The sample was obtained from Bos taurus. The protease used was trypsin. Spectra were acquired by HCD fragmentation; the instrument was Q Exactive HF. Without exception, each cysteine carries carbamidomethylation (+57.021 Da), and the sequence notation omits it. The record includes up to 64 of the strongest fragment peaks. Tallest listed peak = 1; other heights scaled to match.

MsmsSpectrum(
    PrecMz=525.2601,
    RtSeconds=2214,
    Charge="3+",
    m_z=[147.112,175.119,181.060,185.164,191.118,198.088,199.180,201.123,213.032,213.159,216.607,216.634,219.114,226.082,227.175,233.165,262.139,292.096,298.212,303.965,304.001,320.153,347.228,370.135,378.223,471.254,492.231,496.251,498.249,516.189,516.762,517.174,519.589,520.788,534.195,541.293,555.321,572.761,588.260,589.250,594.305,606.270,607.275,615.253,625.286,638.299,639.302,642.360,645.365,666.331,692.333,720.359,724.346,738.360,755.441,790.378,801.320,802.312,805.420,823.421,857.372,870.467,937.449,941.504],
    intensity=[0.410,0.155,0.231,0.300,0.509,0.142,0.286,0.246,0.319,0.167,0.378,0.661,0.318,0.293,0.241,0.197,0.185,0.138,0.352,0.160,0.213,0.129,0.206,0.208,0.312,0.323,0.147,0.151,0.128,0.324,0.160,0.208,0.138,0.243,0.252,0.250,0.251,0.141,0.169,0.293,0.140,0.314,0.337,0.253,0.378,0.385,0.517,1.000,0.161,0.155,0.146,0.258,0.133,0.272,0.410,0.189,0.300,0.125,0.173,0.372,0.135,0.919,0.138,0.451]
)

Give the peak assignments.
642.360 [y6+], 870.467 [y8+], 941.504 [y9+], 147.112 [y1+], 755.441 [y7+], 516.189 [b5-H2O+], 471.254 [y9++], 378.223 [y7++], 801.320 [b8-H2O+], 226.082 [b2-NH3+], 615.253 [b6-H2O+], 534.195 [b5+], 555.321 [y5+], 520.788 [y10++], 370.135 [b4-NH3+], 517.174 [b5-NH3+], 347.228 [y3+], 666.331 [y13++], 594.305 [y11++], 292.096 [int. SGM[Oxidation]], 519.589 [parent-NH3+++]

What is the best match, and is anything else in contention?
QNSGM[Oxidation]VADLSAHSLK (prob. 0.99)

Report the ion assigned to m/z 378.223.
m/z: 378.223 | Ion: y7++ | Description: the last 7 residues (LSAHSLK), charge 2+